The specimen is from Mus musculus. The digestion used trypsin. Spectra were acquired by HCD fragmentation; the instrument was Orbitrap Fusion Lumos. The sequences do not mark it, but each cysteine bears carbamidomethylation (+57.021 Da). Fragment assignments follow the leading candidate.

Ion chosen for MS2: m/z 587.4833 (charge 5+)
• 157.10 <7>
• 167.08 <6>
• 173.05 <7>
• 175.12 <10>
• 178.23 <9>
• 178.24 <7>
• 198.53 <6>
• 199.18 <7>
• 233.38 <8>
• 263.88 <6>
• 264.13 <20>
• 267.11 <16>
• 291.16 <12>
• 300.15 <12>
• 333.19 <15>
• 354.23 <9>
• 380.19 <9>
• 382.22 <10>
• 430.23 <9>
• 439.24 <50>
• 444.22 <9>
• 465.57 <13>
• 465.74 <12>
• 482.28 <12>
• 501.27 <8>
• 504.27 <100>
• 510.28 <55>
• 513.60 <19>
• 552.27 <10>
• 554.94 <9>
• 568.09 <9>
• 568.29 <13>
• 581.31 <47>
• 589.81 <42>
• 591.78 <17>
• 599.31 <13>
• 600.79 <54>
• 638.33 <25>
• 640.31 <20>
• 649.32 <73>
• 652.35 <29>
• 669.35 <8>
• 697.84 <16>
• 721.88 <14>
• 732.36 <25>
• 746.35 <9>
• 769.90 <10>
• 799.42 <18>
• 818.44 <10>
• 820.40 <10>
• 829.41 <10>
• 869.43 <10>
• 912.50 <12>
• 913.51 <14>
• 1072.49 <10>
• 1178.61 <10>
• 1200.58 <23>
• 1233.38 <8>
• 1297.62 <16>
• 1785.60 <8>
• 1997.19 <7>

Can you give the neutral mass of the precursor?
2932.380 Da, which is the difference m/z − 1.00728 multiplied by 5.

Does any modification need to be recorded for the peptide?
Yes, it is modified: phosphorylation on S15.

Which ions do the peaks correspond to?
869.43 is y(7) | 552.27 is y(9)^2 | 1200.58 is y(10) | 600.79 is y(10)^2 | 1297.62 is y(11) | 649.32 is y(11)^2 | 697.84 is y(12)^2 | 465.57 is y(12)^3 | 382.22 is b(4) | 439.24 is b(5) | 510.28 is b(6) | 581.31 is b(7) | 291.16 is b(7)^2 | 652.35 is b(8) | 799.42 is b(9) | 912.50 is b(10) | 1178.61 is b(12) | 589.81 is b(12)^2 | 638.33 is b(13)^2 | 591.78 is y(10)-18^2 | 640.31 is y(11)-18^2 | 732.36 is y(13)-98^2 | 829.41 is y(15)-98^2 | 769.90 is b(16)-98^2 | 482.28 is a(6) | 267.11 is internal-HE | 380.19 is internal-LHE | 913.51 is b(10) iso1

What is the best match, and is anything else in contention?
RGPAGAAAFLHEPPS[+79.9663]PPPSFDHYLGHK
How sure: secure, 99%

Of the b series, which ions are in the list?
b4, b5, b6, b7, b8, b9, b10, b12 and b13.